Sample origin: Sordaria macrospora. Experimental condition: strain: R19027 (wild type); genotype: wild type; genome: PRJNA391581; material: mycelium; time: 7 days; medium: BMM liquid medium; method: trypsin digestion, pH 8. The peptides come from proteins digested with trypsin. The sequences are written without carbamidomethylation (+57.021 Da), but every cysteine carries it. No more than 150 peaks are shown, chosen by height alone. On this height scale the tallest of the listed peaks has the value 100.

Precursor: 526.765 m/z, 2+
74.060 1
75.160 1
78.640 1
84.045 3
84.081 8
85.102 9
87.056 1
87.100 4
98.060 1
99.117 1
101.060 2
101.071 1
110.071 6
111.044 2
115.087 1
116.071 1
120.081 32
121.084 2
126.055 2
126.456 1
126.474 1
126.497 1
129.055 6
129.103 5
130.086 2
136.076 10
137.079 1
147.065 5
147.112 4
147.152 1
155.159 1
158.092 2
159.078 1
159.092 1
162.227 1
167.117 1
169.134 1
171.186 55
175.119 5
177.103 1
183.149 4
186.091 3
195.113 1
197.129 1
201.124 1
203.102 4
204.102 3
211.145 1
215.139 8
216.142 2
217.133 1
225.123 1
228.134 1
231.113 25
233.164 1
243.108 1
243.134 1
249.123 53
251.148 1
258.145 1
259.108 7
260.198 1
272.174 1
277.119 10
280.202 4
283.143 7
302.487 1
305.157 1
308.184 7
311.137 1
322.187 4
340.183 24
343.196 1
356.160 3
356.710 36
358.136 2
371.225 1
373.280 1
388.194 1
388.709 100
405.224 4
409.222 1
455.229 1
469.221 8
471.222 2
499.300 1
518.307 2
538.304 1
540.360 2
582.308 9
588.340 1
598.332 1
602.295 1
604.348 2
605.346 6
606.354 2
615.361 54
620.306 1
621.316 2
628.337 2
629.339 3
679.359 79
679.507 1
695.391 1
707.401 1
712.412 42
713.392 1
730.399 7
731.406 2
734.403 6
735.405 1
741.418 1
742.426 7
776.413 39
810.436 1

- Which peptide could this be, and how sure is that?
  EFPPIM[Oxidation]FR (prob. 0.99)

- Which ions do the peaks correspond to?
  175.119 → y1
322.187 → y2
469.221 → y3
582.308 → y4
679.359 → y5
340.183 → y5(2+)
776.413 → y6
388.709 → y6(2+)
277.119 → b2
471.222 → b4
158.092 → y1-NH3
305.157 → y2-NH3
405.224 → y3-CH4SO
518.307 → y4-CH4SO
283.143 → y4-NH3(2+)
615.361 → y5-CH4SO
308.184 → y5-CH4SO(2+)
712.412 → y6-CH4SO
356.710 → y6-CH4SO(2+)
259.108 → b2-H2O
356.160 → b3-H2O
249.123 → a2
167.117 → internal PP-CO
183.149 → internal PI-CO
195.113 → internal PP
211.145 → internal PI
455.229 → internal PPIM[Oxidation]
84.045 → imm(E-H2O)
120.081 → imm(F)
121.084 → imm(F) M+1

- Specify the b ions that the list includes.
  b2 and b4.

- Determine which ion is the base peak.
  m/z 388.709 is assigned as y6(2+), that is, the last 6 residues (PPIMFR), charge 2+.

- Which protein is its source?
  C-1-tetrahydrofolate synthase, cytoplasmic (SMACR_06300, A0A8S9A023), residues 691 to 698.